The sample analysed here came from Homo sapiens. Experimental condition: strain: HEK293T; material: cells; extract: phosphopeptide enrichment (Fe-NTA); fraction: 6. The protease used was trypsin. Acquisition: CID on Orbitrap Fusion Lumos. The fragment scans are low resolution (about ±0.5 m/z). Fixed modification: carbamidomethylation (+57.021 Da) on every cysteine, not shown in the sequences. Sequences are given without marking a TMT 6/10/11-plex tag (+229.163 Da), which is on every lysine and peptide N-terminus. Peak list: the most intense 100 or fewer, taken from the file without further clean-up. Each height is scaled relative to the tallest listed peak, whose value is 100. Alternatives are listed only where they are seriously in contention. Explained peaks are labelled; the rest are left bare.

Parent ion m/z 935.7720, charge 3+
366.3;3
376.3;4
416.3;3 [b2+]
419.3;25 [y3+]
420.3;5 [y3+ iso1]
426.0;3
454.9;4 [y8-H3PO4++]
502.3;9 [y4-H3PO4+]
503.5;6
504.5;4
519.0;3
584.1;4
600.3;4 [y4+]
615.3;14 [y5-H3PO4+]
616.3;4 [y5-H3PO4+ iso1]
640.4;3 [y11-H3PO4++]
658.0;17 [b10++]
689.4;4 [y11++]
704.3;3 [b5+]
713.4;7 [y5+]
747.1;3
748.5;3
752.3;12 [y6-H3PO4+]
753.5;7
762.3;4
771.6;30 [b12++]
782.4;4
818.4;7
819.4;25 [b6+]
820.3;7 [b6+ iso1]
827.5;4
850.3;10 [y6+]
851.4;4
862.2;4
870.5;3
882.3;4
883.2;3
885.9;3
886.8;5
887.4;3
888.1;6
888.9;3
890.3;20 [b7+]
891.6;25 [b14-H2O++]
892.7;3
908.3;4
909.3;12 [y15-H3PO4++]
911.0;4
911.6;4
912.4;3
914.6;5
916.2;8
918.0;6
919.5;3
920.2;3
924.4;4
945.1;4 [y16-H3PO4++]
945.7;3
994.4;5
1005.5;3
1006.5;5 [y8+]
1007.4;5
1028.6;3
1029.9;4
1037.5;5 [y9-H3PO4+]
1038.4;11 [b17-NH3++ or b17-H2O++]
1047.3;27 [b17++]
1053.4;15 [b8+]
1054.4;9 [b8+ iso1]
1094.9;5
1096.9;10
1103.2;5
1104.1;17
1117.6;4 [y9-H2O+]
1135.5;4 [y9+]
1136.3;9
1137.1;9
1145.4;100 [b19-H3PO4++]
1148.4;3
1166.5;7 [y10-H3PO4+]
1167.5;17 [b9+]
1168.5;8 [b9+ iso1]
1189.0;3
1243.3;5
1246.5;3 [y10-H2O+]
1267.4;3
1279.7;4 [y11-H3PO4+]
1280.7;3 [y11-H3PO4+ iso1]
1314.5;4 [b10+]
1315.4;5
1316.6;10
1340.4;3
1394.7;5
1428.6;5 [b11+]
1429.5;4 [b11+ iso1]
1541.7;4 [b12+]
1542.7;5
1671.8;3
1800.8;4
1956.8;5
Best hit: SVSSNDAYNFNLEEGVHLT[Phospho]PFR, confident
Mods: phosphorylation on T19
Precursor error: -2.4 ppm
Backbone bonds with an ion: 15 of 21
Measured neutral mass: 2804.294 Da